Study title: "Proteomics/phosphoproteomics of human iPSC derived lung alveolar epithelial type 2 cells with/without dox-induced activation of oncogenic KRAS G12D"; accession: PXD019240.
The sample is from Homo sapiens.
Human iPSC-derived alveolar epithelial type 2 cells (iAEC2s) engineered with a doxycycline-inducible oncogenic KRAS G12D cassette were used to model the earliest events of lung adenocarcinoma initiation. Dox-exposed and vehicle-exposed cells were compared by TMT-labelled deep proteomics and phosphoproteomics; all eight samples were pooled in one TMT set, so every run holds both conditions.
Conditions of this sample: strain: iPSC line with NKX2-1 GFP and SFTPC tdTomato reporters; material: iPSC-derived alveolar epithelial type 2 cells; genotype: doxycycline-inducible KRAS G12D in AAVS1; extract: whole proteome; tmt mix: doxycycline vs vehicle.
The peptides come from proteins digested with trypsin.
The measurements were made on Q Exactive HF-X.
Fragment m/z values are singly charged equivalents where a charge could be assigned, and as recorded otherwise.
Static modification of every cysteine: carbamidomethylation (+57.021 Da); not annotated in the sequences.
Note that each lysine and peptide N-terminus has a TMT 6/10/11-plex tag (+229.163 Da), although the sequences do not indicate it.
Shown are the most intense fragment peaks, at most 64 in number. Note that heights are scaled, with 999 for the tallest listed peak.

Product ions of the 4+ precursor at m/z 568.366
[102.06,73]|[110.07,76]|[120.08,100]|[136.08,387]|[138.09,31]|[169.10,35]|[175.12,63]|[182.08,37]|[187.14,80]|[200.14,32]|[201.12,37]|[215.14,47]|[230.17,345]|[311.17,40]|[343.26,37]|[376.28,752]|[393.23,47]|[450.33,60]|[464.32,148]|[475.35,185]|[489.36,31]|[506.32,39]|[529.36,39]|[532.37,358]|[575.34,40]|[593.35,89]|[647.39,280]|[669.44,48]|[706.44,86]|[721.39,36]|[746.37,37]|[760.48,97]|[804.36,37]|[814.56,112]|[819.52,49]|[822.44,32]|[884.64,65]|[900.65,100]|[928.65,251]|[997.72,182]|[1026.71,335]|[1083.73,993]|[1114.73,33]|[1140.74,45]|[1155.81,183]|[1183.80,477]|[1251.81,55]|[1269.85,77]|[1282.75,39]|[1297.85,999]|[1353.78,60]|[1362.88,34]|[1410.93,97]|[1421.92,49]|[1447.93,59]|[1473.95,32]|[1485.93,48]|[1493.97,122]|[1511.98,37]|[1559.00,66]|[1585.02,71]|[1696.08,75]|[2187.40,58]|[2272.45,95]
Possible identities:
1. GKLGLVGVNLTLDGVK (99%)
PTMs: only the fixed ones
Formula: C95[13C]12H187N22[15N]3O27
Theoretical neutral mass: 2269.4342 Da
Share of listed intensity explained: 41%
Backbone bonds with an ion: 9 of 15
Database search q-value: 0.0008
Measured neutral mass: 2269.435 Da
Residues the ladder does not order: G1-G4, V8-T11
Identified fragments:
y1 376.28
y2 475.35
y3 532.37
y4 647.39
y5 760.48
b4 814.56
b5 2+ 464.32
b6 1026.71
b7 1083.73
tag ion 230.17